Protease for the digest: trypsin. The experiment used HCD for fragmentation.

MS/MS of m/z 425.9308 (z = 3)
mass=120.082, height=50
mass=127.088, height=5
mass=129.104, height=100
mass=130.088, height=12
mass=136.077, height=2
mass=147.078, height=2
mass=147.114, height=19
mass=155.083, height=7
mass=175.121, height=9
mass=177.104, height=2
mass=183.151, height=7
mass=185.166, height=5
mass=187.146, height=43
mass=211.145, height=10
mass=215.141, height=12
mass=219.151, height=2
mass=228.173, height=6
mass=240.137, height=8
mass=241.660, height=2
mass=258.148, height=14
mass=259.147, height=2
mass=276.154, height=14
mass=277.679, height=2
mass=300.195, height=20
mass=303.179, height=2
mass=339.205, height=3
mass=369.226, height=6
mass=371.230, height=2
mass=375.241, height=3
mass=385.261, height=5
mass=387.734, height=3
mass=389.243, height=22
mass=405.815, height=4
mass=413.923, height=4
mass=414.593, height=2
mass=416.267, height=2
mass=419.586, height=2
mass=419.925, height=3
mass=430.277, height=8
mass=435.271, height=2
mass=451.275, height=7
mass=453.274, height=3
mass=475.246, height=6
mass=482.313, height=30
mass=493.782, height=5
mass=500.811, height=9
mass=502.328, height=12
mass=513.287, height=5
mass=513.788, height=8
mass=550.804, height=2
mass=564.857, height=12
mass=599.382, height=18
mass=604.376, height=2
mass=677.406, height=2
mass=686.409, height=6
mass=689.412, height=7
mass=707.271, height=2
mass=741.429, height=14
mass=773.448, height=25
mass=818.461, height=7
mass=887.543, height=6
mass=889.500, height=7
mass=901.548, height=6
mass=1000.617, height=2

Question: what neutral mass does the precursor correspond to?
1274.771 Da = 3 × (m/z − 1.00728).

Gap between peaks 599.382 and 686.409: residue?
The separation is 87.027, consistent with serine (S) at residue mass 87.032.

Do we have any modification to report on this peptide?
No, none.

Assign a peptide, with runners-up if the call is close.
1. FKVKSSPLIEK - confident

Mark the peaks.
120.082 = imm(F), 129.104 = y1-18, 130.088 = y1-17, 147.114 = y1, 183.151 = int(PL-28), 211.145 = int(PL), 228.173 = int(KV), 258.148 = y2-18, 259.147 = b2-17, 300.195 = y5^2, 339.205 = b6^2, 371.230 = y3-18, 375.241 = b3, 387.734 = b7^2, 389.243 = y3, 419.925 = parent-18^3, 435.271 = b8-18^2, 451.275 = y8^2, 453.274 = int(PLIE), 502.328 = y4, 564.857 = y10^2, 599.382 = y5, 677.406 = b6, 686.409 = y6, 773.448 = y7, 887.543 = b8, 901.548 = y8

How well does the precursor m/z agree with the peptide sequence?
The error is +8.4 ppm relative to the theoretical m/z of 425.9272.